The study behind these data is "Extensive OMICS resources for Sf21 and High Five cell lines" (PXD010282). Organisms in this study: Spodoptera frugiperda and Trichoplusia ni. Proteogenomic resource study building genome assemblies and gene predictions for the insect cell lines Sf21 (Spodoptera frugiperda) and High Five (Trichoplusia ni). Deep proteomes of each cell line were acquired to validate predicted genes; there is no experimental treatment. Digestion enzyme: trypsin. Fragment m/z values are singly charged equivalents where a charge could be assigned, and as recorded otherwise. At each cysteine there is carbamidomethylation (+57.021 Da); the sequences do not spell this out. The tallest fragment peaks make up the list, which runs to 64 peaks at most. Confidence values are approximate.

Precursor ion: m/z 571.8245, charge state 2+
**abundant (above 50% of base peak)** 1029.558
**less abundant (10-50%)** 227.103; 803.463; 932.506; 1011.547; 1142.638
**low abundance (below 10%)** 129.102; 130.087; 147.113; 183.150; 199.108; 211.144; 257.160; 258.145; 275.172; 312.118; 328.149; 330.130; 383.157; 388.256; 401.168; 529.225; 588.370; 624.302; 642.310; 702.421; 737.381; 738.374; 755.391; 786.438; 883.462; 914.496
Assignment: IPETNSLLQK
Posterior probability: 99%
Molecular formula: C50H87N13O17
Precursor error: +0.1 ppm
Explained intensity: 95%
Residues the ladder does not order: none
Peak identities: 147.11 (y1); 275.17 (y2); 388.26 (y3); 588.37 (y5); 702.42 (y6); 803.46 (y7); 932.51 (y8); 1029.56 (y9); 211.14 (b2); 642.31 (b6); 755.39 (b7); 129.10 (y1-18); 130.09 (y1-17); 257.16 (y2-18); 258.15 (y2-17); 786.44 (y7-17); 914.50 (y8-18); 1011.55 (y9-18); 624.30 (b6-18); 737.38 (b7-18); 738.37 (b7-17); 183.15 (a2); 1142.64 (p); 199.11 (int PE-28); 227.10 (int PE); 328.15 (int PET); 529.23 (int PETNS)